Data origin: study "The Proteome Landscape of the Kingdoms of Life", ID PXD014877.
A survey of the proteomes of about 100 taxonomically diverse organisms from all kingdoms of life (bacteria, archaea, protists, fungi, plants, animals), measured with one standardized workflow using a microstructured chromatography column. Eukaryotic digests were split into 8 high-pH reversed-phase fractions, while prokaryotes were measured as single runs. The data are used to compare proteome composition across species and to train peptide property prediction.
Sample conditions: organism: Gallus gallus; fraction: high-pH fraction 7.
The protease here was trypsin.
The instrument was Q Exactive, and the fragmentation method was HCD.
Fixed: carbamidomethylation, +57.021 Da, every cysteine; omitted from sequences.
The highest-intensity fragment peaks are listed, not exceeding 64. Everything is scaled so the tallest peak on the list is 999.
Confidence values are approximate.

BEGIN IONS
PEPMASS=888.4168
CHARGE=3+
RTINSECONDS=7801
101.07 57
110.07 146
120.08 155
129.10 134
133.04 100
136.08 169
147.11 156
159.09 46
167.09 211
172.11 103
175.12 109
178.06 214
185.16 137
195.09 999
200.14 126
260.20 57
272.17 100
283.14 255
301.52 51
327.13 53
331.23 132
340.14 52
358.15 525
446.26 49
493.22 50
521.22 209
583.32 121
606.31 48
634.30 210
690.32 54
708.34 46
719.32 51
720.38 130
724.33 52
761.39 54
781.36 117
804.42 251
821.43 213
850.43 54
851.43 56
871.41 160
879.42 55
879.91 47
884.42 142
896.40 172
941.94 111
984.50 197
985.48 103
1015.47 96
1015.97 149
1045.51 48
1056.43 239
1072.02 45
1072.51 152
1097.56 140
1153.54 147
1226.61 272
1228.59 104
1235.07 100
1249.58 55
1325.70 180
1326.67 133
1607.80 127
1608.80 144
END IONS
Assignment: GHYYLFDCPGQVELYTHHDALK [secure]
Modifications: only the fixed ones | Precursor mass error: +0.4 ppm | Explained intensity: 77% | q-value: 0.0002 | Protein's organism: Gallus gallus | Measured neutral mass: 2662.229 Da | Residues whose order the peaks leave open: G1-H2, P9-Q11
Ion assignments: y_1 147.11, y_2 260.20, y_3 331.23, y_4 446.26, y_5 583.32, y_6 720.38, y_7 821.43, y_8 984.50, y_9 1097.56, y_10 1226.61, y_11 1325.70, y_14 1607.80, y_14(2+) 804.42, y_15(2+) 884.42, y_16(2+) 941.94, y_17(2+) 1015.47, y_18(2+) 1072.02, y_19(2+) 1153.54, y_20(2+) 1235.07, b_2 195.09, b_3 358.15, b_4 521.22, b_5 634.30, b_6 781.36, b_7 896.40, b_8 1056.43, b_12(2+) 719.32, y_1-18 129.10, b_3-18 340.14, a_2 167.09, a_4 493.22, a_5 606.31, internal-PGQ 283.14, internal-YY 327.13, Q immonium 101.07, H immonium 110.07, F immonium 120.08, C(cam) immonium 133.04, Y immonium 136.08, y_17(2+) iso1 1015.97, y_14 iso1 1608.80